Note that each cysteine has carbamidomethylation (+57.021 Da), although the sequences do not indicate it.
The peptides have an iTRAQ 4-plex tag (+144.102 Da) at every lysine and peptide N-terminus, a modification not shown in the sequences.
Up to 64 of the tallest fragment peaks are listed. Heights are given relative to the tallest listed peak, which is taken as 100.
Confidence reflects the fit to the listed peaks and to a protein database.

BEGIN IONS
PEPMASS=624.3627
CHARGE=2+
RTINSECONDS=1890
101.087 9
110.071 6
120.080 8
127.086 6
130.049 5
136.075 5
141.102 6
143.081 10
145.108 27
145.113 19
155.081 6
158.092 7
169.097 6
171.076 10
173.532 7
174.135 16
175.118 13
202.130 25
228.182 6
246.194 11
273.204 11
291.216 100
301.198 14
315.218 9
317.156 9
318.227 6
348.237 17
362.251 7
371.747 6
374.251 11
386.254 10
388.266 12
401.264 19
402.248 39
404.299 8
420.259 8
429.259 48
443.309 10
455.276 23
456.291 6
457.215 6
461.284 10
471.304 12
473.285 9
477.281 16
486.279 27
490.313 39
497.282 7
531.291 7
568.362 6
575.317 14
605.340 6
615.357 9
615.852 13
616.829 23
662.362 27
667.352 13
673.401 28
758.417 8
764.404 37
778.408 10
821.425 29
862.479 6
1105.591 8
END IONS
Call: VAASIGN[+0.9840]AQK 0.99
Theoretical neutral mass: 1246.7125 Da
Matched intensity: 35%
Bond coverage: 7 of 9
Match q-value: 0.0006
Source protein: PDZ and LIM domain protein 1 (PDLIM1, O00151)
Protein's organism: Homo sapiens
Observed mass: 1246.711 Da
Order not fixed by the main ion series: V1-A2, A8-Q9
Fragment assignments:
- 273.204: y1-H2O
- 291.216: y1
- 315.218: b2
- 386.254: b3
- 401.264: y2-H2O
- 402.248: y2-NH3
- 455.276: b4-H2O
- 473.285: b4
- 490.313: y3
- 568.362: b5-H2O
- 605.340: y4
- 615.357: parent-H2O 2+
- 615.852: parent-NH3 2+
- 662.362: y5
- 758.417: b7
- 862.479: y7

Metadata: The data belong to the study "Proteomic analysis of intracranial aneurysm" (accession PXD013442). Species of origin: Homo sapiens. The study examines the proteomic basis of intracranial aneurysm formation, rupture and subsequent cerebral vasospasm. Pooled brain vessel tissue and serum from three patient subgroups with intracranial aneurysm and a control group without cerebrovascular disorder were compared by iTRAQ labelling, with each run holding all four groups. Digestion enzyme: trypsin. Fragmentation: HCD; instrument: LTQ Orbitrap.